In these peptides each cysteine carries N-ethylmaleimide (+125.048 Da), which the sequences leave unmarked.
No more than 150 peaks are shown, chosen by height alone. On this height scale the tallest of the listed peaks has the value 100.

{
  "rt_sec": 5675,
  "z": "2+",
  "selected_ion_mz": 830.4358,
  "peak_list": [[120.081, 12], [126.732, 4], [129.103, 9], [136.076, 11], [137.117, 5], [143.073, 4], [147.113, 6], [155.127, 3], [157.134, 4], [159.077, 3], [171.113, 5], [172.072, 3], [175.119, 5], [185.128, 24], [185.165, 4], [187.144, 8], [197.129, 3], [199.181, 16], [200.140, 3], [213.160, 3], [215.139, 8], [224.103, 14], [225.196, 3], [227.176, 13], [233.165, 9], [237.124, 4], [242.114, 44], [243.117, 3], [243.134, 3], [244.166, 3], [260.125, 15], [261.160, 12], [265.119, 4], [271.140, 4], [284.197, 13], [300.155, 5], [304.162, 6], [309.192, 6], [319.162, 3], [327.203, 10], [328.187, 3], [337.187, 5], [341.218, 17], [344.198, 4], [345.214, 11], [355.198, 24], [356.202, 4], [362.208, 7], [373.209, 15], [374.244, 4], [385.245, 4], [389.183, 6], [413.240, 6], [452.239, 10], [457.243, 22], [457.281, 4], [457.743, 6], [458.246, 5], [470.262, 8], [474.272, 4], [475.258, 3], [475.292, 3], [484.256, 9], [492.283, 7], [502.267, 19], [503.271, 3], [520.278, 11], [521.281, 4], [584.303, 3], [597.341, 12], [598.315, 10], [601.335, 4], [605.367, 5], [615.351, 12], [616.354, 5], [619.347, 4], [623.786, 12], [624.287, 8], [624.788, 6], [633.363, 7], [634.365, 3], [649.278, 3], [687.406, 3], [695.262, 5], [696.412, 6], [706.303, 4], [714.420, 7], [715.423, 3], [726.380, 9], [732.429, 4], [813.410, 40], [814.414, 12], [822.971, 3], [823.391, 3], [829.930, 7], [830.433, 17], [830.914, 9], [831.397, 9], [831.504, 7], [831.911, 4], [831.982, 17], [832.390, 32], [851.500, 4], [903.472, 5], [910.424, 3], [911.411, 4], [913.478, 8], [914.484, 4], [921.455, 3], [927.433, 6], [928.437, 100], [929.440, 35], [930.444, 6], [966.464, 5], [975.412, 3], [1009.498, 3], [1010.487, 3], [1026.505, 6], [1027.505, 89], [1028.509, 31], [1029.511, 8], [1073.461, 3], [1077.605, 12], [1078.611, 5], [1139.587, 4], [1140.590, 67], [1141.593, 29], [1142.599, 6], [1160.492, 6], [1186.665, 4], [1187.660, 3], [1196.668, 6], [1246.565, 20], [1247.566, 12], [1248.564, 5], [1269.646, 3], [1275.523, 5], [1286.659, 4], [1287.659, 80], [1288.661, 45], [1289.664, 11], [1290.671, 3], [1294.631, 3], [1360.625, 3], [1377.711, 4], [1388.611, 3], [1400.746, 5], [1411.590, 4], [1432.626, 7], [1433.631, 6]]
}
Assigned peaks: y1 at 185.128 | y2 at 284.197 | y3 at 341.218 | y4 at 470.262 | y5 at 598.315 | y6 at 726.380 | y7 at 813.410 | y8 at 928.437 | y9 at 1027.505 | y10 at 1140.590 | y11 at 1287.659 | y12 at 1400.746 | b2 at 159.077 | b3 at 260.125 | b4 at 373.209 | b5 at 520.278 | b6 at 633.363 | b7 at 732.429 | y8-H2O at 910.424 | y8-NH3 at 911.411 | y9-H2O at 1009.498 | y9-NH3 at 1010.487 | y11-H2O at 1269.646 | b3-H2O at 242.114 | b4-H2O at 355.198 | b5-H2O at 502.267 | b6-H2O at 615.351 | b7-H2O at 714.420 | a4 at 345.214 | a5 at 492.283 | a6 at 605.367 | p^2 at 830.433 | int(LV-CO) at 185.165 | int(TI-CO) at 187.144 | int(TI-H2O) at 197.129 | int(LV) at 213.160 | int(TI) at 215.139 | int(IF-CO) at 233.165 | int(IF) at 261.160 | int(LVD) at 328.187 | int(TIF-H2O) at 344.198 | int(TIF) at 362.208 | int(IFL) at 374.244 | int(FLVD) at 475.258 | int(TIFL) at 475.292 | imm(F) at 120.081 | b3-H2O M+1 at 243.117 | b4-H2O M+1 at 356.202 | b5-H2O M+1 at 503.271 | b5 M+1 at 521.281 | b6-H2O M+1 at 616.354 | b6 M+1 at 634.365 | b7-H2O M+1 at 715.423 | y7 M+1 at 814.414 | y8 M+1 at 929.440 | y8 M+2 at 930.444 | y9 M+1 at 1028.509 | y9 M+2 at 1029.511 | y10 M+1 at 1141.593 | y10 M+2 at 1142.599 | y11 M+1 at 1288.661 | y11 M+2 at 1289.664 | y11 M+3 at 1290.671
Proposed sequence: GTTIFLVDSQQEGVR[Label:13C(6)15N(4)] - 0.99
Modifications: a heavy SILAC label on R15
Species: Drosophila melanogaster
Neutral mass: 1658.857 Da
Order taken from the database: G1-T2

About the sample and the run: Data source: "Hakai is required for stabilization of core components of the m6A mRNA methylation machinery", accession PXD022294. The sample comes from Drosophila melanogaster. Experimental condition: strain: S2R+; material: cells; silac mix: Hakai knockdown (heavy) vs lacZ control knockdown (light), forward. Digestion enzyme: trypsin. The measurements used Q Exactive Plus as the mass spectrometer and HCD for fragmentation.